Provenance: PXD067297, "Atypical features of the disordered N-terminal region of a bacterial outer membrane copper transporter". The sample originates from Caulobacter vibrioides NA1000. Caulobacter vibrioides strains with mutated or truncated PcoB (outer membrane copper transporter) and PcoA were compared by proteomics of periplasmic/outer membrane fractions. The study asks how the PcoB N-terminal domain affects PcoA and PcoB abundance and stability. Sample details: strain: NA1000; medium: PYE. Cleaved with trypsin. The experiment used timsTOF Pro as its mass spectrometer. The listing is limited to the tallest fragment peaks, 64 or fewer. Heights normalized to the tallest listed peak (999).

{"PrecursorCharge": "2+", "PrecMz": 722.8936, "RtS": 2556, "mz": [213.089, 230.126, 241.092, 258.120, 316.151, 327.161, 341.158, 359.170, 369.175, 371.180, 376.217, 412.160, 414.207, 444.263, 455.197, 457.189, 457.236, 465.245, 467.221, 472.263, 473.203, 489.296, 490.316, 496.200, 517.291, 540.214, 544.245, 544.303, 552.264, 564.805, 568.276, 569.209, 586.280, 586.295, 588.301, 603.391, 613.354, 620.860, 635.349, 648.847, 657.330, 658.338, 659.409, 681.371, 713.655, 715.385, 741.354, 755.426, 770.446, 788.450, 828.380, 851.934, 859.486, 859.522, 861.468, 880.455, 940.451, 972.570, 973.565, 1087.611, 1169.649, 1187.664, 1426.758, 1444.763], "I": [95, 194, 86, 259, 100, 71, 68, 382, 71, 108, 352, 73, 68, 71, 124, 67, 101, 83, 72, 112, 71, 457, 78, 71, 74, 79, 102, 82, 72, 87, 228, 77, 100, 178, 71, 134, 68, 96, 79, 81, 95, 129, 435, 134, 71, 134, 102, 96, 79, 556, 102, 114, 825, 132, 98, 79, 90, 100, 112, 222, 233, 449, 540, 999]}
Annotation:
  376.22 y3+
  489.30 y4+
  659.41 y6+
  788.45 y7+
  859.49 y8+
  972.57 y9+
  1187.66 y11+
  258.12 b2+
  359.17 b3+
  586.30 b5+
  657.33 b6+
  770.45 y7-H2O+
  1169.65 y11-H2O+
  341.16 b3-H2O+
  455.20 b4-H2O+
  230.13 a2+
  973.57 y9+ iso1
Rank 1: WATNLAQ[Deamidated]GLITQK (99%)
Mods: deamidation on Q7 | Molecular formula: C65H105N17O20 | Calculated monoisotopic mass: 1443.7722 Da | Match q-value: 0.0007 | Species: Caulobacter vibrioides | Order not shown by the fragments: W1-A2, G8-L9, T11-K13